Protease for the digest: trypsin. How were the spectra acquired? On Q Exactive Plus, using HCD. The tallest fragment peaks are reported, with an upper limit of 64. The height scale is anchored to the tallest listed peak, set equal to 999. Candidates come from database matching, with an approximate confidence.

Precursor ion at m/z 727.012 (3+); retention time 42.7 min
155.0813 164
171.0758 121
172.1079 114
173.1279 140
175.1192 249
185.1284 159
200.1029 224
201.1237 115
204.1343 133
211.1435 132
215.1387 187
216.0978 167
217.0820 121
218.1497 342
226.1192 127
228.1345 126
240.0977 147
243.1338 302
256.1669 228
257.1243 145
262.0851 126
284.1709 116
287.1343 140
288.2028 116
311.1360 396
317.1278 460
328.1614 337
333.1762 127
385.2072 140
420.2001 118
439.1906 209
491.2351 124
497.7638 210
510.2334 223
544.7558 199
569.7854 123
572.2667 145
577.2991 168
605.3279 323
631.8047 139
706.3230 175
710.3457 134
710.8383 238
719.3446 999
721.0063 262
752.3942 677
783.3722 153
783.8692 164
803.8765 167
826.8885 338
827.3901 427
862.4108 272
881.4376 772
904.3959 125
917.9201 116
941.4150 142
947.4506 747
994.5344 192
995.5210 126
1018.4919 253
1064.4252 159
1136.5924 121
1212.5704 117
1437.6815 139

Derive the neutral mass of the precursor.
2178.014 Da = 3 × (m/z − 1.00728).

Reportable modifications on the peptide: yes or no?
No modification to report.

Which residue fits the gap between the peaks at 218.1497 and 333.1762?
The gap amounts to 115.0265; the matching residue is aspartate (D) at residue mass 115.0269.

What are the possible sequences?
QAQQASGAPGAGHAPSADMLDAK [99%]

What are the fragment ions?
ion	m/z
y2	218.1497
y3	333.1762
y5	577.2991
y9	947.4506
y10	1018.4919
y12	1212.5704
y15	1437.6815
y15^2	719.3446
y17^2	783.3722
y18^2	826.8885
y19^2	862.4108
b2	200.1029
b3	328.1614
y2-17	201.1237
y15-18^2	710.3457
y15-17^2	710.8383
y20-17^2	917.9201
b3-17	311.1360
b4-17	439.1906
b5-17	510.2334
b13-18^2	572.2667
a2	172.1079
parent-18^3	721.0063
int PG	155.0813
int ASG	216.0978
int GAP	226.1192
int QQ	257.1243
int QAS	287.1343
int PGAGH	420.2001
int PGAGHA	491.2351
y17^2 13C	783.8692
y18^2 13C	827.3901

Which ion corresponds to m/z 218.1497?
What appears at m/z 218.1497 is y2, namely the last 2 residues (AK), charge 1+.

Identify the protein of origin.
non-specific serine/threonine protein kinase (GL50803_0092498, A8BVL0, Giardia intestinalis), residues 483 to 505.

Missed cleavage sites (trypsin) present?
Count: 0.

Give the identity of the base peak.
Peak at m/z 719.3446, assigned y15^2: the last 15 residues (PGAGHAPSADMLDAK), charge 2+.